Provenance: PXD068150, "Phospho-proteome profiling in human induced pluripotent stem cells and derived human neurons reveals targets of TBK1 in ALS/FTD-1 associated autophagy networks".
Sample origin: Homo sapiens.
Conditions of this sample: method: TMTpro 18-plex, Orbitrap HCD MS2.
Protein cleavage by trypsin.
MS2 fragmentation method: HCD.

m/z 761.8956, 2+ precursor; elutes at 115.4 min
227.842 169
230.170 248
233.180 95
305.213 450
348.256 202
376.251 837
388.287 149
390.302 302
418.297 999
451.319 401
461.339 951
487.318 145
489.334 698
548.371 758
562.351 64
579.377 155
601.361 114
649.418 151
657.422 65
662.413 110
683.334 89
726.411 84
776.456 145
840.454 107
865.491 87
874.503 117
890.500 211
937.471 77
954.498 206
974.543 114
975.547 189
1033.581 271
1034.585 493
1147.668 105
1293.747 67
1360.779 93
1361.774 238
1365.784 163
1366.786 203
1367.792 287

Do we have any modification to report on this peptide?
Yes, this peptide has a TMTpro tag on the N-terminus, trioxidation on C2, oxidation on M5 and a TMTpro tag on K7.

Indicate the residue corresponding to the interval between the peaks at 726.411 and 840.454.
The match is asparagine (N): gap 114.043, residue mass 114.043.

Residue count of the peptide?
7 amino acid residues.

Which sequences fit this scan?
#1 (+304.21)-LC(+47.98)NNM(+15.99)QK(+304.21) (confidence 90%)

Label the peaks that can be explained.
tag ion 305.213, a1 390.302, b1 418.297, y1 451.319, y2-NH3 562.351, y2 579.377, y3-CH4SO 662.413, b3 683.334, y3 726.411, y4-CH4SO 776.456, y4 840.454, y5-CH4SO 890.500, y5-NH3 937.471, y5 954.498